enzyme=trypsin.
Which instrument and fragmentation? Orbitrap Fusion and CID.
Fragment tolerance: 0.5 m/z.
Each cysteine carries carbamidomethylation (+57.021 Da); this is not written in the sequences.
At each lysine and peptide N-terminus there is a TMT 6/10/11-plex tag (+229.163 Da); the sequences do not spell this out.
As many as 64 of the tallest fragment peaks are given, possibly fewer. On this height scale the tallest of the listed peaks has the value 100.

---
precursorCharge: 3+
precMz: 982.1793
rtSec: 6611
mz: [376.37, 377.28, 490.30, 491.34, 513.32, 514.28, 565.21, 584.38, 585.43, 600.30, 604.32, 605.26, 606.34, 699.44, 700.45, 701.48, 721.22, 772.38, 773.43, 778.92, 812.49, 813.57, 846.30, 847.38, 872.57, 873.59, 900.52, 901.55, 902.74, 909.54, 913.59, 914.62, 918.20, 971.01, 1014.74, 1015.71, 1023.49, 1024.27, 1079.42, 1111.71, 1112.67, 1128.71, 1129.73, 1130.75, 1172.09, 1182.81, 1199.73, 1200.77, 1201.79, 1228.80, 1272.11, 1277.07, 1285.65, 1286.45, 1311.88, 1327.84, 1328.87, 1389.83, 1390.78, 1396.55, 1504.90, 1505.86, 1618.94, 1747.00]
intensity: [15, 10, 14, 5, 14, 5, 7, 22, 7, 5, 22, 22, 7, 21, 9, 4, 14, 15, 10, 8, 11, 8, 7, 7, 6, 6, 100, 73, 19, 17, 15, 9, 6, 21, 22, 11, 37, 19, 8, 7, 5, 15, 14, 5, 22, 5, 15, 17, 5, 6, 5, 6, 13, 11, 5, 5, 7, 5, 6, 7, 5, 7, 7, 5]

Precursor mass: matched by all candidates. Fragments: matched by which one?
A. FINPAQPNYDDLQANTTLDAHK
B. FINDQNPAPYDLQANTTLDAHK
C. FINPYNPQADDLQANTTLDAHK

A = FINPAQPNYDDLQANTTLDAHK.

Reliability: almost certain, 99%
Fragment annotation: 376.37 = y1, 490.30 = b2, 491.34 = b2 isotope, 513.32 = y2, 514.28 = y2 isotope, 584.38 = y3, 585.43 = y3 isotope, 600.30 = y9^2+, 604.32 = b3, 699.44 = y4, 700.45 = y4 isotope, 721.22 = y11^2+, 772.38 = b5, 812.49 = y5, 813.57 = y5 isotope, 872.57 = a6, 900.52 = b6, 901.55 = b6 isotope, 913.59 = y6, 914.62 = y6 isotope, 1014.74 = y7 or y16-NH3^2+, 1023.49 = y16^2+, 1111.71 = b8, 1112.67 = b8 isotope, 1128.71 = y8, 1172.09 = b19-H2O^2+, 1199.73 = y9, 1327.84 = y10, 1389.83 = b10, 1390.78 = b10 isotope